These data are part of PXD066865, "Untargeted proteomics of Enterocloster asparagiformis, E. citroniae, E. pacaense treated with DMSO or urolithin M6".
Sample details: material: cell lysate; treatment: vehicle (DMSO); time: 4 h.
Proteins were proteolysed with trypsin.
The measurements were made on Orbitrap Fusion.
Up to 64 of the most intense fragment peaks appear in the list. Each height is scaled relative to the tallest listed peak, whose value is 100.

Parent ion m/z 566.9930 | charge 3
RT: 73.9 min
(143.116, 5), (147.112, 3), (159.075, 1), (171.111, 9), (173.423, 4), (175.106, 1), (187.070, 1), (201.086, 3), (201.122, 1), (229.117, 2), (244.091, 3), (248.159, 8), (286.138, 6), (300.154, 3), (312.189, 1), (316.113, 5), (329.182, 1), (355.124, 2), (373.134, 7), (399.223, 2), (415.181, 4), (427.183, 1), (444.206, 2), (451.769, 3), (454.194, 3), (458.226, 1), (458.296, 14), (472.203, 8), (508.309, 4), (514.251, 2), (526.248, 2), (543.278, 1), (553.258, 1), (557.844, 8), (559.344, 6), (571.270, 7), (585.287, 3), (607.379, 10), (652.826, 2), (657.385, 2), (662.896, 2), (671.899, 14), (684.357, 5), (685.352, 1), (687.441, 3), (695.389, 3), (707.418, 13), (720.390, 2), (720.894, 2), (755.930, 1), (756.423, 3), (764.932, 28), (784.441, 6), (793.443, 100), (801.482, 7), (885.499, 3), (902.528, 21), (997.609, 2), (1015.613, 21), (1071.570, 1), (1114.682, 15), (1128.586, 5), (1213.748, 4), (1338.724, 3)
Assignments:
- 793.443: y15++
- 764.932: y14++
- 902.528: y8
- 1015.613: y9
- 1114.682: y10
- 671.899: y12++
- 458.296: y4
- 707.418: y13++
- 607.379: y11++
- 171.111: b2
- 248.159: y2
- 557.844: y10++
- 373.134: internal GDAE
- 801.482: y7
- 286.138: b3
- 559.344: y5
- 143.116: a2
- 684.357: b7
- 316.113: internal DAE
- 415.181: internal DAEV
- 1213.748: y11
- 508.309: y9++
- 300.154: internal AEV
- 687.441: y6
- 201.086: internal AE
- 1338.724: b13
- 585.287: b6
- 885.499: y8-NH3
- 451.769: y8++
- 147.112: y1
- 244.091: internal GDA
- 756.423: y14-NH3++
- 399.223: internal AEVV
- 229.117: internal EV
- 662.896: y12-H2O++
- 997.609: y9-H2O
- 329.182: internal ITN
- 187.070: internal DA
- 159.075: internal DA-CO
- 755.930: y14-H2O++
- 201.122: internal EV-CO
- 312.189: internal TPI
Best candidate: IGDAEVVITNKTPITK (99%)
Modifications: none
Elemental formula: C75H131N19O25
Theoretical neutral mass: 1697.9564 Da
Mass error: +0.5 ppm
Bonds covered: 15 of 15
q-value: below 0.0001
Species: Enterocloster citroniae
Order not fixed by the main ion series: none